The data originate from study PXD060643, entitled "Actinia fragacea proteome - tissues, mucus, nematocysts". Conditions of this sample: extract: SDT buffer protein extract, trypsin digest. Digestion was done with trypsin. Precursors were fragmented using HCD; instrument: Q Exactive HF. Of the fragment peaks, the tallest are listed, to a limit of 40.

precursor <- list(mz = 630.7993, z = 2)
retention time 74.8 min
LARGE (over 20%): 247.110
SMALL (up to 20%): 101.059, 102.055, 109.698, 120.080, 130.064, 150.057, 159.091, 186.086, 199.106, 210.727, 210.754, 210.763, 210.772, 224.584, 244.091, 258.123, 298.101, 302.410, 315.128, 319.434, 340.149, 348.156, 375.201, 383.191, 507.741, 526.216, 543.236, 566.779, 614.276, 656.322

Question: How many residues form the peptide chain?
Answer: Peptide length = 11 residues.

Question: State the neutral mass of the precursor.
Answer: From (m/z − 1.00728) × 2 we get 1259.584 Da.

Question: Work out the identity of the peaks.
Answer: 102.055 -> imm. E, 150.057 -> y1, 159.091 -> imm. W, 186.086 -> b2, 199.106 -> int. TP, 244.091 -> int. NE, 247.110 -> y2, 258.123 -> int. AW, 298.101 -> b3-NH3, 315.128 -> b3, 348.156 -> y3, 526.216 -> b5-NH3, 543.236 -> b5, 656.322 -> b6

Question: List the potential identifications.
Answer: ANELDIAWTPM 99%

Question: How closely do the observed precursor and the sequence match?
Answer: theoretical_mz=630.8001; error=-1.2 ppm.

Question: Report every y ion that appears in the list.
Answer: y1, y2 and y3.

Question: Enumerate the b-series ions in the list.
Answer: b2, b3, b5 and b6.

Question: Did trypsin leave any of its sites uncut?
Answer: No missed cleavages.